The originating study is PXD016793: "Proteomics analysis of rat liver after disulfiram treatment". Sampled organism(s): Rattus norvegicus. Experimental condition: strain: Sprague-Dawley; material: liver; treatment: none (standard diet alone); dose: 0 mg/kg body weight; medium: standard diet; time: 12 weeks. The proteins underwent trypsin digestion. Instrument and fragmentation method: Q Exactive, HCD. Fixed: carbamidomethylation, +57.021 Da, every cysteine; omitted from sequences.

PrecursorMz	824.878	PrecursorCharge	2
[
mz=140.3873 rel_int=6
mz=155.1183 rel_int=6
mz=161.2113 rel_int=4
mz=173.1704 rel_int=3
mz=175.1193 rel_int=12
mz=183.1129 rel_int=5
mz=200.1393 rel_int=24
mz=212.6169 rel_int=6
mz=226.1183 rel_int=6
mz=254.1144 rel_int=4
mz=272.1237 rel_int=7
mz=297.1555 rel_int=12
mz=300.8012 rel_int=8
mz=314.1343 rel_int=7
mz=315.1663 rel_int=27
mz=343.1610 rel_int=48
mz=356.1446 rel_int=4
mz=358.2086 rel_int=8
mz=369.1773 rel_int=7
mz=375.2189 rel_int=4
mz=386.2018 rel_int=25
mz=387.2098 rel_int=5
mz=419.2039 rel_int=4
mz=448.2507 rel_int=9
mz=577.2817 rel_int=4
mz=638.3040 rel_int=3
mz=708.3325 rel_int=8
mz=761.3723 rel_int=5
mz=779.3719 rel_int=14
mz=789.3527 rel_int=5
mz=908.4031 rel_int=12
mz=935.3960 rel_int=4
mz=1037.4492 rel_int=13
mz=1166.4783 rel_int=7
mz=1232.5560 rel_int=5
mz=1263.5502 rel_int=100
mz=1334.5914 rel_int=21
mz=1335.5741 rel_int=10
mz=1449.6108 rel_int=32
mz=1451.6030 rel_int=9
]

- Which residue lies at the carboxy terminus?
  R, that is, arginine.

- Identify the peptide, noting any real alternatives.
  - AKDAPEEEAMESSVR: 0.99

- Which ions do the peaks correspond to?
  175.1193 y1
183.1129 b2-NH3
200.1393 b2
297.1555 b3-H2O
315.1663 b3
356.1446 internal PEE
358.2086 a4
369.1773 b4-NH3
386.2018 b4
448.2507 y4
708.3325 y6
779.3719 y7
789.3527 y14 2+
908.4031 y8
1037.4492 y9
1166.4783 y10
1263.5502 y11
1334.5914 y12
1449.6108 y13

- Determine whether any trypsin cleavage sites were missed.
  1, after K2.